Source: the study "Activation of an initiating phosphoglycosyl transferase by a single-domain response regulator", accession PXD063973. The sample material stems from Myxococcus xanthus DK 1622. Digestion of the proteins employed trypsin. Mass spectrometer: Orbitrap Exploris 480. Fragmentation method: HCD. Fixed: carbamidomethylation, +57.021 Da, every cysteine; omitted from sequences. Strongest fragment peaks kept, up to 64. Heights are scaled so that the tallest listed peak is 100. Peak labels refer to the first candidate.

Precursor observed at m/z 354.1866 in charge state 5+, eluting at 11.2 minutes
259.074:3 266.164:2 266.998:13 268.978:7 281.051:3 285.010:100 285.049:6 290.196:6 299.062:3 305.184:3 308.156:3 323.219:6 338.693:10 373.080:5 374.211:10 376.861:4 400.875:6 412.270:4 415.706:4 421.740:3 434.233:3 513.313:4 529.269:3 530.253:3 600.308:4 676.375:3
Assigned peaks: y5++ at 338.693; y6++ at 374.211; y3 at 412.270; y4 at 513.313; y5 at 676.375
Best candidate: ETISQKGEFAYTHKK 0.90
Precursor mass error: -1.9 ppm; Matched intensity: 14%; Cleavages seen: 4 of 14; From protein: Elongation factor G 1 (fusA1, Q1D9P5); Protein's organism: Myxococcus xanthus; Residues the ladder does not order: E1-F9, H13-K15